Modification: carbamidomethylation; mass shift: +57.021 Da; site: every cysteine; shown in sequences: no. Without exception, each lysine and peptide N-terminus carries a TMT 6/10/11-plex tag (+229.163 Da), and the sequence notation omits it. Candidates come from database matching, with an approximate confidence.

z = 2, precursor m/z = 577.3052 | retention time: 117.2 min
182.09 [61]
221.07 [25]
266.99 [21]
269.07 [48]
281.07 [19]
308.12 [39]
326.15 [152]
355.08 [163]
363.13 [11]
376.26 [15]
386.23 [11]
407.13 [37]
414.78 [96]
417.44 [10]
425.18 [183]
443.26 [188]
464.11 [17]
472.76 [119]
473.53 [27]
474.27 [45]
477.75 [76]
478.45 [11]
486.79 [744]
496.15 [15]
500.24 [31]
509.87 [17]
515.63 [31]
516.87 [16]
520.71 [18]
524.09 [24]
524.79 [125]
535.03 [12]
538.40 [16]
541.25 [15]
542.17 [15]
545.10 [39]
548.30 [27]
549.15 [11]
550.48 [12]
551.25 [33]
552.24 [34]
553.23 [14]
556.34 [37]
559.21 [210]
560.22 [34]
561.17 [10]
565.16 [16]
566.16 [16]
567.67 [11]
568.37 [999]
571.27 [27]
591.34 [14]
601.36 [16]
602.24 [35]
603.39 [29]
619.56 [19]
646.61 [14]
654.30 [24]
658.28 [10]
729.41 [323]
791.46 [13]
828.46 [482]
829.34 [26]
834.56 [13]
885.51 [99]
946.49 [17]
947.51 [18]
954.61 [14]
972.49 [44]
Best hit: GVNTGAVGSY
Confidence in the match: 0.99
Chemical formula: C47[13C]4H81N12[15N]O17; Monoisotopic mass: 1152.5978 Da; Mass error: -1.7 ppm; Matched intensity: 49%; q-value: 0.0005
Assignments: 568.37 precursor-H2O++, 828.46 b7, 729.41 b6, 425.18 y4, 326.15 y3, 885.51 b8, 182.09 y1, 269.07 y2, 972.49 b9, 308.12 y3-H2O, 407.13 y4-H2O, 500.24 b3, 829.34 b7 M+1, 654.30 y7

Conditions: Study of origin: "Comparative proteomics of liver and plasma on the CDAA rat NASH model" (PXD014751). Biological source: Rattus norvegicus. Rats were fed a choline-deficient L-amino acid-defined (CDAA) diet with cholesterol to induce NASH or a choline-supplemented (CSAA) control diet, and liver and plasma were profiled by TMT proteomics at 12 weeks to find fibrosis-predictive plasma biomarkers. Healthy and diseased animals were distributed equally across TMT plexes, and the results were integrated with liver RNA-Seq and histology. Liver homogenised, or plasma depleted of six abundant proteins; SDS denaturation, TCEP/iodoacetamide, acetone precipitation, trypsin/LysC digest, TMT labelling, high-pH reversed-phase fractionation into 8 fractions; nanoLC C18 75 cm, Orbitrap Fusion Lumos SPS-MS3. The proteins underwent trypsin digestion. Data were collected with CID fragmentation on Orbitrap Fusion Lumos. Fragment m/z values are accurate only to about 0.5.